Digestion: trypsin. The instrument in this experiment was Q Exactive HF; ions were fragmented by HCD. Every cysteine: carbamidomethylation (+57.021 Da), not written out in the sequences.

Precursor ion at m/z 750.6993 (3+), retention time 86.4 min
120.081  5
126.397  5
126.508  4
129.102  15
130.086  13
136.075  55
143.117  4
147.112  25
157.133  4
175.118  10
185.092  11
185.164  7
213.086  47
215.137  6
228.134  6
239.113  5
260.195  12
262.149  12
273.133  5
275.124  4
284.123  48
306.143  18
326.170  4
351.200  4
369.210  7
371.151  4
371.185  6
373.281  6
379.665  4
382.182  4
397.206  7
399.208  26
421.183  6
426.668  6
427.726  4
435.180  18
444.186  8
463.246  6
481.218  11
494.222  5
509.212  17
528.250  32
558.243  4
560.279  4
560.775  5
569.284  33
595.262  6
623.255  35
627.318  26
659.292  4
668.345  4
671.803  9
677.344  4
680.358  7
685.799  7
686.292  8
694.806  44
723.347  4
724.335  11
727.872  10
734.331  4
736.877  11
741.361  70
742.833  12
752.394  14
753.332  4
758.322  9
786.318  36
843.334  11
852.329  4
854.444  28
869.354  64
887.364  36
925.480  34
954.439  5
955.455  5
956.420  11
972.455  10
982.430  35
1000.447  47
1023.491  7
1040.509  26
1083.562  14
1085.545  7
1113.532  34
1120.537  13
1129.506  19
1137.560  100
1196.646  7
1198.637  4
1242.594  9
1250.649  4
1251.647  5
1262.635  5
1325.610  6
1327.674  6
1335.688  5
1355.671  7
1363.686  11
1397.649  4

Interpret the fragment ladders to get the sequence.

Converting the precursor at m/z 750.6993 (3+) to neutral mass gives 2249.076 Da.

y series (read from the C-terminus; start 19.018, water plus a proton):
y1 175.118: +156.100 = R
y2 262.149: +87.031 = S
y3 399.208: +137.059 = H
y4 528.250: +129.042 = E
y5 627.318: +99.068 = V
y6 741.361: +114.043 = N
y7 854.444: +113.083 = L/I
y8 925.480: +71.036 = A
y9 1040.509: +115.029 = D
y10 1137.560: +97.051 = P
y11 1250.649: +113.089 = L/I
The last y ion falls 999.43 short of MH+, which corresponds to a stretch that the mass alone does not identify

The b-ion series, read from the N-terminus, with a start of 1.007 (one proton):
b(n) 509.212: +508.205 = a stretch that the mass alone does not identify
b(n) 623.255: +114.043 = N
b(n) 786.318: +163.063 = Y
b(n) 887.364: +101.046 = T
b(n) 1000.447: +113.083 = L/I
b(n) 1113.532: +113.085 = L/I
b(n) 1325.610: +212.078 = a gap consistent with D + P

These steps get as far as (508.205 Da)NYTLLPDALNVEHSR, leaving the gaps open. L stands for leucine or isoleucine, which have the same mass.

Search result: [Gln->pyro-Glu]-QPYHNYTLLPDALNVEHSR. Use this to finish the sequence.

508.205 Da is [Gln->pyro-Glu]-QPYH, whose residues add up to 508.207.
Its calculated mass is 2249.087 Da, and the precursor gives 2249.076.

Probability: 0.99
Peak labels:
mz,ion
136.075,imm(Y)
175.118,y1
185.092,internal PD-CO
213.086,internal PD
215.137,internal TL
228.134,internal LN
262.149,y2
284.123,internal PDA
326.170,internal LPD
371.185,y6^2+
382.182,y3-NH3
397.206,internal LPDA
399.208,y3
427.726,y7^2+
435.180,b7-H2O^2+
444.186,b7^2+
463.246,y8^2+
481.218,a4
509.212,b4
528.250,y4
560.279,y10-H2O^2+
560.775,y10-NH3^2+
569.284,y10^2+
595.262,a5
623.255,b5
627.318,y5
723.347,y6-H2O
724.335,y6-NH3
741.361,y6
758.322,a6
786.318,b6
854.444,y7
869.354,b7-H2O
887.364,b7
925.480,y8
972.455,a8
982.430,b8-H2O
1000.447,b8
1040.509,y9
1113.532,b9
1120.537,y10-NH3
1137.560,y10
1250.649,y11
1251.647,y11 isotope
1325.610,b11